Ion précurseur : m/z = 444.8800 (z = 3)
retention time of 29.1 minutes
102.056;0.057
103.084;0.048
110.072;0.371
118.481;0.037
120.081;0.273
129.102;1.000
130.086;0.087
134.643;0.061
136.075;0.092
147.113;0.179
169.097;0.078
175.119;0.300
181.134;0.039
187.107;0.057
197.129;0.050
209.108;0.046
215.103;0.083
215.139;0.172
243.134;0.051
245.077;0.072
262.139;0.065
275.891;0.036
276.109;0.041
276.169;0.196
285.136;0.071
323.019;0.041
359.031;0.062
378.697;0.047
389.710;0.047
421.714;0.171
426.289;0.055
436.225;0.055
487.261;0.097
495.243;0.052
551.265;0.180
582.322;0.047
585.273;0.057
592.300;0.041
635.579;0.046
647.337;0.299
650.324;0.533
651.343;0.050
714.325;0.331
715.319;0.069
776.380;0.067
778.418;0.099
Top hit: VDEFKYQM[+15.9949]TR
Confidence: near certain, 99%
Alternatives: -
Modified residues: oxidation on M8; Chemical formula: C58H89N15O19S; Share of listed intensity explained: 42%; Backbone bonds with an ion: 7 of 9; Organism: Homo sapiens
Fragment assignments: {"y5-64": 650.324, "y5": 714.325, "y1": 175.119, "imm(F)": 120.081, "y2": 276.169, "y4": 551.265, "y6^2": 421.714, "y6-64": 778.418, "y4-64": 487.261, "imm(Y)": 136.075, "b2": 215.103, "a2": 187.107, "imm(E)": 102.056, "y7^2": 495.243}

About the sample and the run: Organism: Homo sapiens. Recorded for this sample: run type: fraction series; material: kidney cortex biopsy, pooled; fraction: gel slice 08. Digest: trypsin. Instrument for these spectra: Q Exactive HF.